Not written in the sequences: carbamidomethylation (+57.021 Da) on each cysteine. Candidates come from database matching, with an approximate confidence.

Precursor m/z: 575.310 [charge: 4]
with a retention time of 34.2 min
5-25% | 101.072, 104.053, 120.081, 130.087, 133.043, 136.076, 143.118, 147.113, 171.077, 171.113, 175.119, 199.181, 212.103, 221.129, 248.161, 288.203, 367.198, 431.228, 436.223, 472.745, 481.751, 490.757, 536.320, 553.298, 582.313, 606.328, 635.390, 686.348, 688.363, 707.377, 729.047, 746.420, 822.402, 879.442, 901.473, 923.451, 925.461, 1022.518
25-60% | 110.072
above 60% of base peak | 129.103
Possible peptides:
1) IKADKENNILHVTDTGIGMTK | secure
Molecular formula: C98H168N28O33S
Cleavages seen: 10 of 20
Peaks accounted for:
129.103: y1-H2O+
110.072: Imm-H
923.451: y9+
436.223: y4+
147.113: y1+
248.161: y2+
707.377: y7+
1022.518: y10+
130.087: y1-NH3+
686.348: y19+++
104.053: Imm-M
822.402: y8+
729.047: y20+++
606.328: y6+

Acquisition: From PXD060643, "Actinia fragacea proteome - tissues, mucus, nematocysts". The sample analysed here came from Actinia fragacea. SDT lysis with sonication (tissues homogenised), FASP with trypsin digestion, C18 desalting; nano-LC-MS/MS on PepMap C18 column, Q Exactive HF, positive mode, data-dependent top-15 acquisition. The protease used was trypsin. Mass spectrometer: Q Exactive HF. Fragmentation method: HCD.